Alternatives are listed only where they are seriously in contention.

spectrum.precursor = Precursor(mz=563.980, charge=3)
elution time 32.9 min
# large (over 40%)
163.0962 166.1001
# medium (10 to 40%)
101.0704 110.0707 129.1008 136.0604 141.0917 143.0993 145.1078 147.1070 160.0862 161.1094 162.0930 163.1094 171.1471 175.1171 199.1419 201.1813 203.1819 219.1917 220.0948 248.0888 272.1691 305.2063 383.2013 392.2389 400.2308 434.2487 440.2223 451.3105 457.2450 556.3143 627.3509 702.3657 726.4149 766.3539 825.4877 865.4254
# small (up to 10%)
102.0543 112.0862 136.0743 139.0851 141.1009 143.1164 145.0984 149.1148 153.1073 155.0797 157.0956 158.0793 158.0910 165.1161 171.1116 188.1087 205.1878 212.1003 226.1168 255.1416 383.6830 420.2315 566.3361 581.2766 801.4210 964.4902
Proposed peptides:
#1 [+304.2054]-EM[+15.9949]QGVVVAVGPGAR (prob. 99%)
Modifications: an iTRAQ 8-plex tag on the N-terminus and oxidation on M2 | Elemental formula: C65[13C]7H124N21[15N]O22S | Calculated monoisotopic mass: 1688.9186 Da | Matched intensity: 34% | Bonds covered: 10 of 13 | Protein match: 10 kDa heat shock protein, mitochondrial (anon-WO0140519.48, Q9VFN5) | Protein positions: 40-53 | Residues the ladder does not order: Q3-G4, P11-A13
Identified fragments: 175.12 is y1; 400.23 is y4; 457.25 is y5; 556.31 is y6; 627.35 is y7; 726.41 is y8; 825.49 is y9; 434.25 is b1; 581.28 is b2; 766.35 is b4; 865.43 is b5; 964.49 is b6; 158.09 is y1-NH3; 383.20 is y4-NH3; 440.22 is y5-NH3; 702.37 is b4-CH4SO; 212.10 is GPG internal; 226.12 is PGA internal; 101.07 is immonium Q; 102.05 is immonium E; 112.09 is immonium R-NH3; 305.21 is intact tag

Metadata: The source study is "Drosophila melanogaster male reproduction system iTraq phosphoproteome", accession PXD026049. The sample material stems from Drosophila melanogaster. Digested with trypsin. Measured on Q Exactive HF (HCD).